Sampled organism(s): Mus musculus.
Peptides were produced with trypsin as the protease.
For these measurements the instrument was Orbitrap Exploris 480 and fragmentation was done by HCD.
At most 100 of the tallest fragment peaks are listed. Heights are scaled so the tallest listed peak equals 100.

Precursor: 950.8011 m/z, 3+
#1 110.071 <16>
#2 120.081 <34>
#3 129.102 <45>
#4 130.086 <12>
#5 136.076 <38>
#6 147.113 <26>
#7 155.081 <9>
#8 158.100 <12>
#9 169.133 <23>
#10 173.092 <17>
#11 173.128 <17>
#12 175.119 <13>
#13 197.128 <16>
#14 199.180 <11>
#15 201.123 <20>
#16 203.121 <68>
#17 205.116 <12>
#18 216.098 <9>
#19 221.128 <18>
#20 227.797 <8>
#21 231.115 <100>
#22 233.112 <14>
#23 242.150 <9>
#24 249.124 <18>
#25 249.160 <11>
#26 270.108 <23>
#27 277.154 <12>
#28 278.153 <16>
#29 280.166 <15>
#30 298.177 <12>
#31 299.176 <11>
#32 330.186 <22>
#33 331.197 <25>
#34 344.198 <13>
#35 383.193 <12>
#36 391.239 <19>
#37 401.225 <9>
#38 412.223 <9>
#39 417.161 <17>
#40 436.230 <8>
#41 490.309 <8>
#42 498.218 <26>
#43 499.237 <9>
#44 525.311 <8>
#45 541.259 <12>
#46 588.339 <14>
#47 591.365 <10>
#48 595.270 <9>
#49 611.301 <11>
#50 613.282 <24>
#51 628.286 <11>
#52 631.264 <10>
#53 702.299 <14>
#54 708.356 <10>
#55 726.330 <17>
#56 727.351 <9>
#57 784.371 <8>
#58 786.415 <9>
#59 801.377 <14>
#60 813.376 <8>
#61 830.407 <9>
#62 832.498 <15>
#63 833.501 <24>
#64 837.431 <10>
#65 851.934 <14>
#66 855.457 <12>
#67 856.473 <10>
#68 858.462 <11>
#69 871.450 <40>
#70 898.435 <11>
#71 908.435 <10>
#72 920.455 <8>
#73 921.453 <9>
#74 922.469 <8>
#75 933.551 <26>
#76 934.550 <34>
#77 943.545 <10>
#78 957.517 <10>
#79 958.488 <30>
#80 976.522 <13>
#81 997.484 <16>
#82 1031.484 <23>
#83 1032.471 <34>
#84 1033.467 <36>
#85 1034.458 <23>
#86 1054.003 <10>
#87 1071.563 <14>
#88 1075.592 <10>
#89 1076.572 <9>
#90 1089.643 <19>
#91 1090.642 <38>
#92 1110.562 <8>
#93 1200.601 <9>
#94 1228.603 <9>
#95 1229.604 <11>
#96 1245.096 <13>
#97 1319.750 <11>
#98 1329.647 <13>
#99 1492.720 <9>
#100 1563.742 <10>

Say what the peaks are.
{"147.113": "y1", "331.197": "y3", "588.339": "y5", "871.450": "y8", "436.230": "y8^2", "958.488": "y9", "1071.563": "y10", "1200.601": "y11", "1329.647": "y12", "1492.720": "y13", "1563.742": "y14", "1054.003": "y19^2", "1110.562": "y20^2", "1245.096": "y23^2", "249.124": "b2", "129.102": "y1-H2O", "130.086": "y1-NH3", "830.407": "y15-NH3^2", "231.115": "b2-H2O", "344.198": "b3-H2O", "221.128": "a2", "270.108": "int(PGD)", "280.166": "int(LSP-H2O)", "298.177": "int(LSP)", "383.193": "int(LPGD)", "498.218": "int(PGDID)", "541.259": "int(PADKE)", "611.301": "int(PGDIDI)", "120.081": "imm(F)", "136.076": "imm(Y)"}

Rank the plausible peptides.
FTLPGDIDIDSIAYEELSPADKEPSK
Posterior probability: 99%